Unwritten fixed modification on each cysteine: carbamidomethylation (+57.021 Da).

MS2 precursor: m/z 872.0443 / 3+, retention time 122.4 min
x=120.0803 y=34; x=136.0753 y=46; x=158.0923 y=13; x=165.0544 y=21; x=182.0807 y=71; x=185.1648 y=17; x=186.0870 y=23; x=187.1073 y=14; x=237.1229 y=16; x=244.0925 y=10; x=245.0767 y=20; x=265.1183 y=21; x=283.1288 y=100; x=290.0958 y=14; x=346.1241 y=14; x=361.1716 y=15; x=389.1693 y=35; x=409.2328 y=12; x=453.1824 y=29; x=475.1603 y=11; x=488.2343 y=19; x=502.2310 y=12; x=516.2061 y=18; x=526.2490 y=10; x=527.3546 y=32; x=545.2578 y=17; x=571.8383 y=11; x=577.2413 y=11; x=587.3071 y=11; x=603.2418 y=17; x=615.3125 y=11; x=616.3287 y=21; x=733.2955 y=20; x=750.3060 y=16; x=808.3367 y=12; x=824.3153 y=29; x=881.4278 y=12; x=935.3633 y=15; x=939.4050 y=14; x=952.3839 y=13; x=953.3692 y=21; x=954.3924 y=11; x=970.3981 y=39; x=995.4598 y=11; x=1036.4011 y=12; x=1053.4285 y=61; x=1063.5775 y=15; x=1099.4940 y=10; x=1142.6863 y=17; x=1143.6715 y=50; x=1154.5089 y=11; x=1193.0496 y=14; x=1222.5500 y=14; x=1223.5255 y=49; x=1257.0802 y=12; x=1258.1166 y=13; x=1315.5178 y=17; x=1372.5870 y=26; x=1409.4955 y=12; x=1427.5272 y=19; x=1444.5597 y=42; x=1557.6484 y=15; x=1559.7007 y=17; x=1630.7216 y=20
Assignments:
ion	m/z
y1	182.0807
y2	283.1288
b2	186.0870
b5	516.2061
b6	603.2418
b7	750.3060
b9	970.3981
b12	1315.5178
b13	1444.5597
b14	1557.6484
y2-H2O	265.1183
y4-H2O	453.1824
b9-H2O	952.3839
b9-NH3	953.3692
b10-H2O	1053.4285
b13-NH3	1427.5272
a2	158.0923
internal-VS	187.1073
internal-NE	244.0925
internal-ED	245.0767
internal-TED	346.1241
internal-VSSD	389.1693
imm(F)	120.0803
imm(Y)	136.0753
Peptide call: NASNESFGYTEDEIVSSDVVGMTY
Reliability: highly likely
Formula: C111H164N26O45S | Error: +1.8 ppm | Share of listed intensity explained: 51% | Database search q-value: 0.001 | Measured neutral mass: 2613.111 Da | Stretches of unproven order: N1-A2, S3-E5, G8-Y9, T10-D12, V15-M22

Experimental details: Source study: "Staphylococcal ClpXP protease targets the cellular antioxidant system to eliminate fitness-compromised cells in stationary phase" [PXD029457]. The biological material was derived from Staphylococcus aureus. Proteins were digested with trypsin. These spectra were measured on Orbitrap Fusion Lumos.